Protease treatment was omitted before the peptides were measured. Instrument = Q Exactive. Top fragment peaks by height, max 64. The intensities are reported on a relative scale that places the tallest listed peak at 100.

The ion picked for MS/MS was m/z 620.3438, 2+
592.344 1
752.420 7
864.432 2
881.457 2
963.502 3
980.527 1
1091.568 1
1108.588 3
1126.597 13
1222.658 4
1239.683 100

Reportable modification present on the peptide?
No.

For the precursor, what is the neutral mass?
In daltons, 1238.673, from (m/z − 1.00728) × 2.

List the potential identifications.
1) LPRRNDEVQL (very high, 99%)

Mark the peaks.
752.420 -> b6, 864.432 -> b7-NH3, 881.457 -> b7, 963.502 -> b8-NH3, 980.527 -> b8, 1091.568 -> b9-NH3, 1108.588 -> b9, 1126.597 -> y9, 1239.683 -> parent

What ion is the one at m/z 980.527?
Ion b8 is the peak at m/z 980.527: the first 8 residues (LPRRNDEV), charge 1+.